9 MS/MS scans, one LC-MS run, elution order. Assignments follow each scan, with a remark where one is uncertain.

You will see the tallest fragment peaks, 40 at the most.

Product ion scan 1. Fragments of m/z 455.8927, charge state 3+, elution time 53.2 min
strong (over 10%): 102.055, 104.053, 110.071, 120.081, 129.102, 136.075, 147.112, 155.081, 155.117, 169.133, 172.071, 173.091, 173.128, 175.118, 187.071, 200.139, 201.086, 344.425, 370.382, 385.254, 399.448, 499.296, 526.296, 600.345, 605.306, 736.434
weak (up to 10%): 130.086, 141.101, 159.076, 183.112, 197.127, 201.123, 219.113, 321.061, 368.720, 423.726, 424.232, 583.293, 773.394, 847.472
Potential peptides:
* AENGEEPIKEHL (confidence 60%)
Peak identities: 102.055 = imm(E), 110.071 = imm(H), 173.091 = a2, 201.086 = b2, 368.720 = y6²⁺, 424.232 = y7-H2O²⁺, 526.296 = y4, 583.293 = y10²⁺, 736.434 = y6

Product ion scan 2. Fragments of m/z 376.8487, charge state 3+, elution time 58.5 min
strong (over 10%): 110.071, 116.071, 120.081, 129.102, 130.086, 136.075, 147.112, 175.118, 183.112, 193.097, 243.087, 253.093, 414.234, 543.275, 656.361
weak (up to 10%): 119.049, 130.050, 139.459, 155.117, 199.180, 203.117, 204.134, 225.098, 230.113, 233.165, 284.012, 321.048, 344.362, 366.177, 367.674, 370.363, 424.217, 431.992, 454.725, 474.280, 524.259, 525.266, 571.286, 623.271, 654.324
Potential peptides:
* GYDHLELN[-17.0265]GK (confidence 75%)
Peak identities: 110.071 = imm(H), 129.102 = y1-H2O, 130.086 = y1-NH3, 136.075 = imm(Y), 147.112 = y1, 193.097 = a2, 204.134 = y2, 225.098 = int DH-CO, 253.093 = int DH, 366.177 = int DHL, 414.234 = y4, 454.725 = y8²⁺, 525.266 = y5-H2O, 543.275 = y5, 656.361 = y6

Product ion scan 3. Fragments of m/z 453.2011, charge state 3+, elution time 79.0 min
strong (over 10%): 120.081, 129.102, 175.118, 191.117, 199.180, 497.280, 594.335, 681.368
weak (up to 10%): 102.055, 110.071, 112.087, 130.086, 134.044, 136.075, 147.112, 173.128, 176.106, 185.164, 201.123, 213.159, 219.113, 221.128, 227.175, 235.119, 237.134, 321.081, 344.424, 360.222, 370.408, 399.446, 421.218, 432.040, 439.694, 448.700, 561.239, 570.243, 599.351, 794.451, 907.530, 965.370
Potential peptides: not identified

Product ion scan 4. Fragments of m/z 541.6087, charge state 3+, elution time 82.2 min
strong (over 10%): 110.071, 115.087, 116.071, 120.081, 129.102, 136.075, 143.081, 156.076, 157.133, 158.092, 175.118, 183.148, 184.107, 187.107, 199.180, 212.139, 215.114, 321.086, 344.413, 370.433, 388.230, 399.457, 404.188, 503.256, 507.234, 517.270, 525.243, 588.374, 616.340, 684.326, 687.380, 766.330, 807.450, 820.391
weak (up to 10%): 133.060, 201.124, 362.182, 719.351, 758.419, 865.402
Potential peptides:
* AAISQASDVAALDNVR + a sodium ion in place of a proton (+21.982 Da) (site open) (confidence 90%)
Peak identities: 115.087 = a2, 143.081 = b2, 158.092 = y1-NH3, 175.118 = y1, 388.230 = y3, 503.256 = y4, 616.340 = y5, 684.326 = y13²⁺, 687.380 = y6, 758.419 = y7, 766.330 = b8, 865.402 = b9

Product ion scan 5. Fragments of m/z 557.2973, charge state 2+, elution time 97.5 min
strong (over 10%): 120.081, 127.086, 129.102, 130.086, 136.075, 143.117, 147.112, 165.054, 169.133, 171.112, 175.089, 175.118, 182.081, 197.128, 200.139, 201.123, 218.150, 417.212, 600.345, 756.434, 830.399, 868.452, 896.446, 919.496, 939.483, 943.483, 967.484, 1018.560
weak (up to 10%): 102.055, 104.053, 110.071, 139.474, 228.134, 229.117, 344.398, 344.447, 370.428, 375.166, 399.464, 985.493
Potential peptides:
* GILNALYEAK with a sodium ion in place of a proton (+21.982 Da); the site is not settled (confidence 40%)
Peak identities: 129.102 = y1-H2O, 130.086 = y1-NH3, 136.075 = imm(Y), 143.117 = a2, 147.112 = y1, 171.112 = b2, 200.139 = y2-H2O, 201.123 = y2-NH3, 218.150 = y2, 228.134 = int LN, 830.399 = y7, 868.452 = a8, 896.446 = b8, 939.483 = a9, 943.483 = y8, 967.484 = b9

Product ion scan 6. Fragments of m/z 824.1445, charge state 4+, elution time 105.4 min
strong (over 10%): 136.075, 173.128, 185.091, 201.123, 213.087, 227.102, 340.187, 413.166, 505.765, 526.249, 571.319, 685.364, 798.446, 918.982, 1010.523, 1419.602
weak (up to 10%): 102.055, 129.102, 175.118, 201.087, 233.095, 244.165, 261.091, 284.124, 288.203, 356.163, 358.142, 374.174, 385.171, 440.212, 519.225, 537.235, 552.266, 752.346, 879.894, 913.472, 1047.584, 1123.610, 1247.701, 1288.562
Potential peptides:
* IHTSAC[+305.0682]TVAVMPELPDAELPDINPADLR (confidence 35%)
Peak identities: 102.055 = imm(E), 173.128 = int TV-CO, 175.118 = y1, 185.091 = int PD-CO, 201.087 = int AE, 201.123 = int TV, 213.087 = int PD, 227.102 = int PE, 284.124 = int PDA, 288.203 = y2, 340.187 = int PEL, 358.142 = int MPE, 413.166 = int PDAE, 440.212 = int PDIN, 505.765 = y9²⁺, 526.249 = int PDAEL, 552.266 = int PELPD, 571.319 = y5, 685.364 = y6, 798.446 = y7, 879.894 = b14²⁺, 913.472 = y8, 1010.523 = y9, 1123.610 = y10, 1288.562 = b10, 1419.602 = b11

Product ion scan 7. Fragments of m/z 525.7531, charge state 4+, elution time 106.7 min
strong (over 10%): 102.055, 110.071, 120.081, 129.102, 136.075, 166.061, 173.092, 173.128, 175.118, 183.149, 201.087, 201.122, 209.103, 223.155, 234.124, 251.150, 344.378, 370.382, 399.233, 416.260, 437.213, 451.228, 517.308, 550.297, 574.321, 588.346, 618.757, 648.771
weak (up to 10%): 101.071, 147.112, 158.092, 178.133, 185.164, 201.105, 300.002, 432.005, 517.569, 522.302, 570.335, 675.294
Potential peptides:
* IHAEVPLSEMFGYATQLR with a calcium ion in place of two protons (+37.947 Da); the site is not settled (confidence 40%)
Peak identities: 101.071 = imm(Q), 102.055 = imm(E), 110.071 = imm(H), 120.081 = imm(F), 136.075 = imm(Y), 158.092 = y1-NH3, 173.092 = int AT, 173.128 = int LS-CO, 175.118 = y1, 201.087 = int AE, 201.122 = int LS, 209.103 = int HA, 223.155 = a2, 251.150 = b2, 399.233 = y3-NH3, 416.260 = y3, 437.213 = int HAEV, 451.228 = b4, 517.308 = y4, 522.302 = a5, 550.297 = b5, 570.335 = y5-H2O, 588.346 = y5, 618.757 = y10-NH3²⁺, 675.294 = b12²⁺

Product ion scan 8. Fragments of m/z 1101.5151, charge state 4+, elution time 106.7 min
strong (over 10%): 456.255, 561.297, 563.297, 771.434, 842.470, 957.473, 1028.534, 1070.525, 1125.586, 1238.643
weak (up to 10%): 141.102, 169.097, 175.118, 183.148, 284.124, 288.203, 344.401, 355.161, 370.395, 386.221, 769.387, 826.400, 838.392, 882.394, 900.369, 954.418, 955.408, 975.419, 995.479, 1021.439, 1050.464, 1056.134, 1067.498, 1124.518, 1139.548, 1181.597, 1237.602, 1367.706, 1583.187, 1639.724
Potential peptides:
* LRGEPSEGMLC[+305.0682]SFSELGISDDHSGIIELPADAPIGTDIR (confidence 35%)
Peak identities: 141.102 = int PA-CO, 169.097 = int PA, 175.118 = y1, 284.124 = int GEP, 288.203 = y2, 355.161 = int PADA, 386.221 = y7²⁺, 456.255 = b4, 561.297 = y5, 563.297 = y11²⁺, 769.387 = b7, 771.434 = y7, 826.400 = b8, 842.470 = y8, 900.369 = b14²⁺, 1021.439 = b16²⁺, 1028.534 = y10, 1070.525 = b10, 1125.586 = y11, 1181.597 = y23²⁺, 1367.706 = y13, 1583.187 = b27²⁺, 1639.724 = b28²⁺

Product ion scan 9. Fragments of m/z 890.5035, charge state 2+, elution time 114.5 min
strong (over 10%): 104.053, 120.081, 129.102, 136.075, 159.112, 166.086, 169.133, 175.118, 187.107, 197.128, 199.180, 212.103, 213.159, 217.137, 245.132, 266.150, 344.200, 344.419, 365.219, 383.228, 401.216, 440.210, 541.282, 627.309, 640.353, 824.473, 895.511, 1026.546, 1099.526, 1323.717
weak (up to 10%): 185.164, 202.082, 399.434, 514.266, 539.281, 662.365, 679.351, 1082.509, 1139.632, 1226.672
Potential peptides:
* MLVLPSLMAAIVTQHR (confidence 99%)
Modified residues: none
Formula: C79H138N22O20S2
Calculated mass: 1778.9899 Da
Precursor mass error: +1.4 ppm
Intensity explained: 54%
Backbone bonds with an ion: 11 of 15
Residues the ladder does not order: M1-L2, A10-I11, T13-H15
Peak identities: 104.053 = imm(M), 175.118 = y1, 185.164 = int LV-CO, 213.159 = int LV, 217.137 = a2, 245.132 = b2, 344.200 = b3, 541.282 = y4, 640.353 = y5, 662.365 = y12²⁺, 824.473 = y7, 895.511 = y8, 1026.546 = y9, 1139.632 = y10, 1226.672 = y11, 1323.717 = y12

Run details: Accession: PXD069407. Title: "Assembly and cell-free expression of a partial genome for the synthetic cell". A multicistronic plasmid carrying several genes relevant to a synthetic cell, forming a partial minimal genome, was expressed in the recombinant PURE cell-free system. Sample conditions: material: cell-free expression reaction (PURE system); time: 16 h at 37 °C; extract: tryptic digest. Digest: trypsin. Instrument: Q Exactive.